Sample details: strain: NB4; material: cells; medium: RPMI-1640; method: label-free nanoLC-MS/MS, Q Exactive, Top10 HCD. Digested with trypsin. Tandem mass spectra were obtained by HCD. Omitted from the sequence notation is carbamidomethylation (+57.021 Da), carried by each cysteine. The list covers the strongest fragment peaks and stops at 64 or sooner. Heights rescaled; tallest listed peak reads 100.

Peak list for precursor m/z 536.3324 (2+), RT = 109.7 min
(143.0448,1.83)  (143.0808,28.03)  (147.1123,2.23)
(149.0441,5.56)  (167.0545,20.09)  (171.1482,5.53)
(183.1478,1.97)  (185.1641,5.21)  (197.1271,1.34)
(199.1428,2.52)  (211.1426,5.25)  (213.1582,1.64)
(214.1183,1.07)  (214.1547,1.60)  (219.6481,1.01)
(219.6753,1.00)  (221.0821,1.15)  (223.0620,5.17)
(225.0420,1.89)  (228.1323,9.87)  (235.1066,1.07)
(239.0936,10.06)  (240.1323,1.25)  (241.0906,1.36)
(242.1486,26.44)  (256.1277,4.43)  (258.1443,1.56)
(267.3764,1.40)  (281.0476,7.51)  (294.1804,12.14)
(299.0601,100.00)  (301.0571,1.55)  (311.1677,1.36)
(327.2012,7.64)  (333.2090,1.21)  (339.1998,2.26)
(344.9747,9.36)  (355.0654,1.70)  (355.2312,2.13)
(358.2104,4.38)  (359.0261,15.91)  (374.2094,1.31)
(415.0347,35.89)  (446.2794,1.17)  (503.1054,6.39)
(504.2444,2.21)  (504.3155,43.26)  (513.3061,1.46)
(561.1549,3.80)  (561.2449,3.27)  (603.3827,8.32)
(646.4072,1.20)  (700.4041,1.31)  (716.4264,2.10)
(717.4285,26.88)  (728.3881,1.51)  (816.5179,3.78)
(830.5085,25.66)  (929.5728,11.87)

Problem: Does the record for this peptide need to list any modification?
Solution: Yes. Modification(s): carbamylation on the N-terminus.

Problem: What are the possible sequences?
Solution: (+43.01)-VVINVPIFK
P(correct): 0.99

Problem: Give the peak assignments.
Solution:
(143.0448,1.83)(n/a)  (143.0808,28.03)(b1)  (147.1123,2.23)(y1)
(149.0441,5.56)(n/a)  (167.0545,20.09)(n/a)  (171.1482,5.53)(n/a)
(183.1478,1.97)(n/a)  (185.1641,5.21)(n/a)  (197.1271,1.34)(n/a)
(199.1428,2.52)(n/a)  (211.1426,5.25)(n/a)  (213.1582,1.64)(n/a)
(214.1183,1.07)(n/a)  (214.1547,1.60)(a2)  (219.6481,1.01)(n/a)
(219.6753,1.00)(n/a)  (221.0821,1.15)(n/a)  (223.0620,5.17)(n/a)
(225.0420,1.89)(n/a)  (228.1323,9.87)(n/a)  (235.1066,1.07)(n/a)
(239.0936,10.06)(n/a)  (240.1323,1.25)(n/a)  (241.0906,1.36)(n/a)
(242.1486,26.44)(b2)  (256.1277,4.43)(n/a)  (258.1443,1.56)(n/a)
(267.3764,1.40)(n/a)  (281.0476,7.51)(n/a)  (294.1804,12.14)(y2)
(299.0601,100.00)(n/a)  (301.0571,1.55)(n/a)  (311.1677,1.36)(internal-NVP)
(327.2012,7.64)(internal-VIN)  (333.2090,1.21)(n/a)  (339.1998,2.26)(n/a)
(344.9747,9.36)(n/a)  (355.0654,1.70)(n/a)  (355.2312,2.13)(b3)
(358.2104,4.38)(internal-PIF)  (359.0261,15.91)(n/a)  (374.2094,1.31)(n/a)
(415.0347,35.89)(n/a)  (446.2794,1.17)(n/a)  (503.1054,6.39)(n/a)
(504.2444,2.21)(n/a)  (504.3155,43.26)(y4)  (513.3061,1.46)(n/a)
(561.1549,3.80)(n/a)  (561.2449,3.27)(n/a)  (603.3827,8.32)(y5)
(646.4072,1.20)(n/a)  (700.4041,1.31)(y6-NH3)  (716.4264,2.10)(n/a)
(717.4285,26.88)(y6)  (728.3881,1.51)(n/a)  (816.5179,3.78)(n/a)
(830.5085,25.66)(y7)  (929.5728,11.87)(y8)

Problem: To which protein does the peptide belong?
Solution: Glutamate--cysteine ligase catalytic subunit (GCLC, P48506), residues 201 to 209.

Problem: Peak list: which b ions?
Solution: b1, b2 and b3.

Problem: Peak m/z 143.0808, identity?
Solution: m/z 143.0808 = b1; the first residue (V), charge 1+.

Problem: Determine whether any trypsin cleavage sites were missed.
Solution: No.